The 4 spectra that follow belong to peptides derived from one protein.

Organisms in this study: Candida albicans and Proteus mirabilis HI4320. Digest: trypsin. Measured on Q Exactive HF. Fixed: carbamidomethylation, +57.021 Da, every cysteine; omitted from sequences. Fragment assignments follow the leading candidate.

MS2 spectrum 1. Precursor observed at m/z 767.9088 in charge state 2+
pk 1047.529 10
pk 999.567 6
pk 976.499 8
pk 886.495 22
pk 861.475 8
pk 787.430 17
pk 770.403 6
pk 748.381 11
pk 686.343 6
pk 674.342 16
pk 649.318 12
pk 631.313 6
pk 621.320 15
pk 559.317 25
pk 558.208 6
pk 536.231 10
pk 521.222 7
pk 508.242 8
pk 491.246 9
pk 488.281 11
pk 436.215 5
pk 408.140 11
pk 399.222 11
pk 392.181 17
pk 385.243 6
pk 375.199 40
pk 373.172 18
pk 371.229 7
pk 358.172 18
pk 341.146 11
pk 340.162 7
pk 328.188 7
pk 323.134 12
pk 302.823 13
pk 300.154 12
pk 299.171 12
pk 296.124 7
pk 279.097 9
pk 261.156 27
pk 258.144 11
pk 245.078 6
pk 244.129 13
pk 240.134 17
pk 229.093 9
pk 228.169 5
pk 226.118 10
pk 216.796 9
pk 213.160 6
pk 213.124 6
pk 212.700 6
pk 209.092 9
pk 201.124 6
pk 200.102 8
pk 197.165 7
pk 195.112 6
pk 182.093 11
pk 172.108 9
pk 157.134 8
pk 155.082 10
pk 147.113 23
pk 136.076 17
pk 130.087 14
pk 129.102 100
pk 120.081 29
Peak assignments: 147.11 -> y1 +K | 261.16 -> y2 +N | 375.20 -> y3 +N | 488.28 -> y4 +I | 559.32 -> y5 +A | 674.34 -> y6 +D | 787.43 -> y7 +L | 886.50 -> y8 +V | 999.57 -> y9 +L | 258.14 -> b2 +KE | 373.17 -> b3 +D | 536.23 -> b4 +Y | 649.32 -> b5 +L | 748.38 -> b6 +V | 861.48 -> b7 +L | 976.50 -> b8 +D | 1047.53 -> b9 +A | 129.10 -> y1-H2O | 130.09 -> y1-NH3 | 244.13 -> y2-NH3 | 358.17 -> y3-NH3 | 770.40 -> y7-NH3 | 240.13 -> b2-H2O | 631.31 -> b5-H2O | 686.34 -> b12-NH3++ | 621.32 -> a5 | 213.16 -> int(LV) | 229.09 -> int(NN) | 245.08 -> int(ED) | 279.10 -> int(DY) | 299.17 -> int(AIN) | 300.15 -> int(LDA) | 328.19 -> int(VLD) | 392.18 -> int(DYL) | 399.22 -> int(VLDA) | 408.14 -> int(EDY) | 491.25 -> int(DYLV) | 521.22 -> int(EDYL) | 136.08 -> Y immonium
Matches:
1) KEDYLVLDAINNK	99%

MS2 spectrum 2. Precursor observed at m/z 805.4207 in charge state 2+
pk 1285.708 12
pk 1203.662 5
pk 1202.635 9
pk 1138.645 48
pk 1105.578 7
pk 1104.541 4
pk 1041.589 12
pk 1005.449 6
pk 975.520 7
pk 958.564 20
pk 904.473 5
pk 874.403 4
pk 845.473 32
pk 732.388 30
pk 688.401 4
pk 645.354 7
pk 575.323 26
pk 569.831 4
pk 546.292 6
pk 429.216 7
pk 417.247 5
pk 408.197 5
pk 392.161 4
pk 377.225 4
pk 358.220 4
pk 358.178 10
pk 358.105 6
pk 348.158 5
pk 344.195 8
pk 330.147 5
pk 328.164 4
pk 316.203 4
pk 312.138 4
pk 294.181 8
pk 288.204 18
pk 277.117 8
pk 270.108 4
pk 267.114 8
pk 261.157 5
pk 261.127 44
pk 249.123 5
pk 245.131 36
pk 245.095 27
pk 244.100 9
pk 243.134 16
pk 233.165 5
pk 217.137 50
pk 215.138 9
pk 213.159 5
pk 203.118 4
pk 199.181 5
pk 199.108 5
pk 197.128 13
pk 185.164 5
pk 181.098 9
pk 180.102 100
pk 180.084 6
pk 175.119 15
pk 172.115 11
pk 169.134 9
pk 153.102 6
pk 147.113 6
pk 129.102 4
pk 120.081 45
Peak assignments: 175.12 -> y1 +R | 288.20 -> y2 +I | 417.25 -> y3 +E | 546.29 -> y4 +E | 645.35 -> y5 +V | 732.39 -> y6 +S | 845.47 -> y7 +I | 958.56 -> y8 +I | 1105.58 -> y9 +M[Oxidation] | 1202.64 -> y10 +P | 261.13 -> b2 +IM[Oxidation] | 408.20 -> b3 +F | 358.18 -> y6-NH3++ | 1041.59 -> y9-CH4SO | 1138.65 -> y10-CH4SO | 1285.71 -> y11-CH4SO | 197.13 -> b2-CH4SO | 344.20 -> b3-CH4SO | 392.16 -> int(M[Oxidation]FP) | 120.08 -> F immonium
Matches:
1) IM[Oxidation]FPM[Oxidation]IISVEEIR	99%

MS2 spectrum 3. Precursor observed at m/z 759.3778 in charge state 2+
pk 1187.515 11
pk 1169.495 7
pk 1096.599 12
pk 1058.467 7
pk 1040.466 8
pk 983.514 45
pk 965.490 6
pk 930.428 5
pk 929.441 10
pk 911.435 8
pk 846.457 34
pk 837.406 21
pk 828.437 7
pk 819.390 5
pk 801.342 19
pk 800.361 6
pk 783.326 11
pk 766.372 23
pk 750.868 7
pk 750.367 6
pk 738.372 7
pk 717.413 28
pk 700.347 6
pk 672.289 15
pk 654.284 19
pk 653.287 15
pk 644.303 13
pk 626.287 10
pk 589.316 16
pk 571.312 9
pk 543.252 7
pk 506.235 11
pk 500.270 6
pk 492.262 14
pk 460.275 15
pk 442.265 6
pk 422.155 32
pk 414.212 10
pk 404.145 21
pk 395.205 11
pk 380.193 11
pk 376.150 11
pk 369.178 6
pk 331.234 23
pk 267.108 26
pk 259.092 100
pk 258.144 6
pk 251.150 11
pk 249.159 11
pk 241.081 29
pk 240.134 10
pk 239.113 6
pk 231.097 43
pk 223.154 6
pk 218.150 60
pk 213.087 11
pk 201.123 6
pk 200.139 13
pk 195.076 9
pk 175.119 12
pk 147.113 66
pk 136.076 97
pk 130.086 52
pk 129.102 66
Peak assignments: 147.11 -> y1 +K | 218.15 -> y2 +A | 331.23 -> y3 +L | 460.28 -> y4 +E | 589.32 -> y5 +E | 717.41 -> y6 +K | 846.46 -> y7 +E | 983.51 -> y8 +H | 492.26 -> y8++ | 1096.60 -> y9 +L | 259.09 -> b2 +EE | 422.16 -> b3 +Y | 801.34 -> b6 +LHE | 929.44 -> b7 +K | 1187.52 -> b9 +EE | 129.10 -> y1-H2O | 130.09 -> y1-NH3 | 200.14 -> y2-H2O | 201.12 -> y2-NH3 | 442.27 -> y4-H2O | 571.31 -> y5-H2O | 828.44 -> y7-H2O | 241.08 -> b2-H2O | 404.15 -> b3-H2O | 654.28 -> b5-H2O | 783.33 -> b6-H2O | 1040.47 -> b8-H2O | 231.10 -> a2 | 750.37 -> p-H2O++ | 750.87 -> p-NH3++ | 223.15 -> int(LH-CO) | 239.11 -> int(HE-CO) | 240.13 -> int(EK-H2O) | 251.15 -> int(LH) | 258.14 -> int(EK) | 267.11 -> int(HE) | 380.19 -> int(LHE) | 395.21 -> int(HEK) | 414.21 -> int(YLH) | 500.27 -> int(KEEL) | 543.25 -> int(EYLH) | 136.08 -> Y immonium
Matches:
1) EEYLHEKEELAK	99%

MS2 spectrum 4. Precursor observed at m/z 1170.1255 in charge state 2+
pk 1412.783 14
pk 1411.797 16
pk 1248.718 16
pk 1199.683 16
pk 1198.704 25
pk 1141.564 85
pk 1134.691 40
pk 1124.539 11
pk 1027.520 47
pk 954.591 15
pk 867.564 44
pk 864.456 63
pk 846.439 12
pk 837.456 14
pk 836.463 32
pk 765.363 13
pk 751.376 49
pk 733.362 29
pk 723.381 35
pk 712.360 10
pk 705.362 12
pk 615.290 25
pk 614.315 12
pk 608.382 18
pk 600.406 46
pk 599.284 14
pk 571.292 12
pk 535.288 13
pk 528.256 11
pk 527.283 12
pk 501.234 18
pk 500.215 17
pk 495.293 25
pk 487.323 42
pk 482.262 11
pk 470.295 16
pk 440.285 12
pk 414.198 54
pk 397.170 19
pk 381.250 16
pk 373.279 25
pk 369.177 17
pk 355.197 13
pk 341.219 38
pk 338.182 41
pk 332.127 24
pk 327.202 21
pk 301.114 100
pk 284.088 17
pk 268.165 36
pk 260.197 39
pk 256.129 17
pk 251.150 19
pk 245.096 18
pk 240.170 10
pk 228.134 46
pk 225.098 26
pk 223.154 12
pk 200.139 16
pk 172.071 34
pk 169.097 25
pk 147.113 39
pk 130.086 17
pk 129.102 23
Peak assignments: 147.11 -> y1 +K | 260.20 -> y2 +I | 373.28 -> y3 +L | 487.32 -> y4 +N | 600.41 -> y5 +L | 867.56 -> y8 +PAV | 954.59 -> y9 +S | 172.07 -> b2 +GN | 301.11 -> b3 +E | 414.20 -> b4 +L | 527.28 -> b5 +I | 614.32 -> b6 +S | 751.38 -> b7 +H | 864.46 -> b8 +L | 1027.52 -> b9 +Y | 1141.56 -> b10 +N | 571.29 -> b10++ | 129.10 -> y1-H2O | 130.09 -> y1-NH3 | 470.30 -> y4-NH3 | 1134.69 -> y11-CH4SO | 1411.80 -> y13-CH4SO | 284.09 -> b3-NH3 | 397.17 -> b4-NH3 | 733.36 -> b7-H2O | 846.44 -> b8-H2O | 1124.54 -> b10-NH3 | 723.38 -> a7 | 836.46 -> a8 | 169.10 -> int(PA) | 200.14 -> int(LN-CO) | 223.15 -> int(HL-CO) | 225.10 -> int(SH) | 228.13 -> int(LN) | 245.10 -> int(PM[Oxidation]) | 251.15 -> int(HL) | 256.13 -> int(SPA) | 268.17 -> int(PAV) | 327.20 -> int(VLN) | 332.13 -> int(PM[Oxidation]S) | 338.18 -> int(ISH) | 341.22 -> int(LNL) | 355.20 -> int(SPAV) | 381.25 -> int(PAVL) | 440.29 -> int(VLNL) | 495.29 -> int(PAVLN) | 500.22 -> int(PM[Oxidation]SPA) | 528.26 -> int(HLYN) | 599.28 -> int(PM[Oxidation]SPAV)
Matches:
1) GNELISHLYNPM[Oxidation]SPAVLNLIK	99%

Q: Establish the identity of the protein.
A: Phosphoenolpyruvate-protein phosphotransferase (ptsI, B4EZR7, Proteus mirabilis).

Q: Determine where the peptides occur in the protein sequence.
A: KEDYLVLDAINNK (214-226), EEYLHEKEELAK (244-255), IMFPMIISVEEIR (388-400), GNELISHLYNPMSPAVLNLIK (466-486).

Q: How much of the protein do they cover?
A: In residues: 59 of 575, or 10%.